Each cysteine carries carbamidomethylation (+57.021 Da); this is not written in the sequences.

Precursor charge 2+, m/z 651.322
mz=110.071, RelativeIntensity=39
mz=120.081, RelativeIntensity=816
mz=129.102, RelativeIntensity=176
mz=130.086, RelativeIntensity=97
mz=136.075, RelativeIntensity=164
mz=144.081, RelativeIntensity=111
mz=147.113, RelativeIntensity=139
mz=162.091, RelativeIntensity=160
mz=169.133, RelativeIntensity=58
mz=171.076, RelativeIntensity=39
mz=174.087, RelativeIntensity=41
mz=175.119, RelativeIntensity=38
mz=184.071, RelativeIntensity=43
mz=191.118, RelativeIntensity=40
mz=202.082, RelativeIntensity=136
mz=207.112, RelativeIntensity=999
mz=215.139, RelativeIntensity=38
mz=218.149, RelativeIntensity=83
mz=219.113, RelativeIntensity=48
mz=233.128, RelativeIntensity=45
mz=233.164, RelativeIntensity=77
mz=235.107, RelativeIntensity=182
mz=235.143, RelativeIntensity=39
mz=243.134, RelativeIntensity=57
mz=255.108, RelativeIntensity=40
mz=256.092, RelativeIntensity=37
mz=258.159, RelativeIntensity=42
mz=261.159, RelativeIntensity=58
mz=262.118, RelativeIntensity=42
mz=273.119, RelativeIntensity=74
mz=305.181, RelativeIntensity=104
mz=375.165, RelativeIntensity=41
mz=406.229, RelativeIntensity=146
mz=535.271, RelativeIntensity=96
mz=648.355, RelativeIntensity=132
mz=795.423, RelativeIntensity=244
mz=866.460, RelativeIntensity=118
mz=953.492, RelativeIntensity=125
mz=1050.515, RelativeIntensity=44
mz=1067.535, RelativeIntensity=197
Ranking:
1) SFNSAFLETSAK (0.99)
Theoretical neutral mass: 1300.6299 Da | Explained intensity: 84% | Cleavages seen: 10 of 11 | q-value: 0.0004 | From protein: small monomeric GTPase (bma-rap-1, A0A0K0J5Y2) | Location: 137-148 | Organism: Brugia malayi | Precursor neutral mass: 1300.629 Da | Residues whose order the peaks leave open: S1-F2
Identified fragments:
| m/z | ion |
|---|---|
| 120.08 | immonium F |
| 129.10 | y1-H2O |
| 130.09 | y1-NH3 |
| 147.11 | y1 |
| 174.09 | int. NS-CO |
| 184.07 | int. NS-H2O |
| 191.12 | int. AF-CO |
| 202.08 | int. NS |
| 207.11 | a2 |
| 215.14 | int. LE-CO |
| 218.15 | y2 |
| 219.11 | int. AF |
| 233.16 | int. FL-CO |
| 235.11 | b2 |
| 243.13 | int. LE |
| 255.11 | int. NSA-H2O |
| 261.16 | int. FL |
| 262.12 | int. FN |
| 273.12 | int. NSA |
| 305.18 | y3 |
| 406.23 | y4 |
| 535.27 | y5 |
| 648.36 | y6 |
| 795.42 | y7 |
| 866.46 | y8 |
| 953.49 | y9 |
| 1050.52 | y10-NH3 |
| 1067.54 | y10 |

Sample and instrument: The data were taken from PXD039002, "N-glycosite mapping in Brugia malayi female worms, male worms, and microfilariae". Biological source: Brugia malayi. Experimental condition: material: microfilariae; time: microfilariae; treatment: PNGase F deglycosylation in 18O water; extract: total tryptic peptides (no enrichment). Digestion was done with trypsin. Instrument: Q Exactive, HCD.